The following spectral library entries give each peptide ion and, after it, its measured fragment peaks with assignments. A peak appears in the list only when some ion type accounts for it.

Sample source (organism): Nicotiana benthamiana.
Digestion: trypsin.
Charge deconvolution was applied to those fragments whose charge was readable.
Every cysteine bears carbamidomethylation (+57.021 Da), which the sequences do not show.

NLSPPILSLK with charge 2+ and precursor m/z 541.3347
854.534 66 <y_8>
836.524 3 <y_8-H2O>
767.502 100 <y_7>
749.490 3 <y_7-H2O>
670.450 26 <y_6>
621.397 4 <int PPILSL>
508.313 13 <int PPILS>
460.312 11 <y_4>
421.280 10 <int PPIL>
395.228 5 <int LSPP>
347.228 8 <y_3>
335.728 3 <y_6^2+>
315.166 11 <b_3>
308.196 6 <int PPI>
298.139 4 <b_3-NH3>
297.155 4 <b_3-H2O>
228.134 58 <b_2>
211.107 22 <b_2-NH3>
200.139 87 <a_2>
147.113 14 <y_1>
130.086 7 <y_1-NH3>
129.102 14 <y_1-H2O>
Estimated probability: 99%

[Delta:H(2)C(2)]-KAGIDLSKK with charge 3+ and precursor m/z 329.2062
590.350 24 <y_5>
572.341 4 <y_5-H2O>
511.287 31 <b_5>
494.261 84 <b_5-NH3>
475.324 23 <y_4>
457.313 3 <y_4-H2O>
396.260 20 <b_4>
379.234 30 <b_4-NH3>
368.265 16 <a_4>
362.239 74 <y_3>
283.176 36 <b_3>
275.207 11 <y_2>
266.150 16 <b_3-NH3>
242.150 3 <int AGI>
238.165 10 <y_4^2+>
226.155 12 <b_2>
209.128 5 <b_2-NH3>
181.623 2 <y_3^2+>
155.118 12 <b_1>
147.113 32 <y_1>
130.086 19 <y_1-NH3>
129.102 100 <y_1-H2O>
127.123 30 <a_1>
101.108 3 <Imm-K>
Estimated probability: 85%